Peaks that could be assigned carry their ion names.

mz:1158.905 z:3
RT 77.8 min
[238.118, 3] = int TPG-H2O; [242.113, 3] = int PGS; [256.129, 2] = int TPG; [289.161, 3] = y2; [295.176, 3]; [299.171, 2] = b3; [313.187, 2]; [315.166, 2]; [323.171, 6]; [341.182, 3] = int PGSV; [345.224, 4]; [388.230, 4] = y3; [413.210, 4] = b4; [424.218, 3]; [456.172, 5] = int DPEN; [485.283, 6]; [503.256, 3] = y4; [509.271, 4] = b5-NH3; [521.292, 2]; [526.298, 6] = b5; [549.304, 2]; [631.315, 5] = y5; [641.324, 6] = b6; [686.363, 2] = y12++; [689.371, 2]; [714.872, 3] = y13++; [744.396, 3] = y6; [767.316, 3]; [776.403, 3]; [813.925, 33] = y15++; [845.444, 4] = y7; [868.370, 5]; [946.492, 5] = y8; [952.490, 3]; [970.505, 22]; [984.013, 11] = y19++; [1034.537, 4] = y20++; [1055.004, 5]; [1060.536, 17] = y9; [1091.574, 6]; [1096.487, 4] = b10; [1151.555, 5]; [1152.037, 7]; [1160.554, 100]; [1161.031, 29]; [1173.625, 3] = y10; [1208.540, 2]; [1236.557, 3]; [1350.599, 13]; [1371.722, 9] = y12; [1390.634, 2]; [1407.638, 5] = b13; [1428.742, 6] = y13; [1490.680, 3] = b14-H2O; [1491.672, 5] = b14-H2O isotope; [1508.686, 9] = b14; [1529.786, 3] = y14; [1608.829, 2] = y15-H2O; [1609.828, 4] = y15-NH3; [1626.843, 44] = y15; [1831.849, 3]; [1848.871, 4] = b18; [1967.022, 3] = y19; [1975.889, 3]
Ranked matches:
- GLQNIDPENDPDVTPGSVPTGPTINTTIQDVNR | 99%
Matched intensity: 49%
Bonds covered: 20 of 32
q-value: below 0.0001
Source protein: Trinucleotide repeat-containing gene 6C protein (Tnrc6c, Q3UHC0)
Residues: 1397-1429
Taxon: Mus musculus
Neutral mass: 3473.693 Da

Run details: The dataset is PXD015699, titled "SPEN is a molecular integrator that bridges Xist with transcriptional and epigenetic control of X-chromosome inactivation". Sampled organism(s): Mus musculus. Sample details: material: nuclear extract; extract: GFP-trap immunoprecipitate. Proteolysis: trypsin. MS instrument: Q Exactive HF-X | fragmentation: HCD.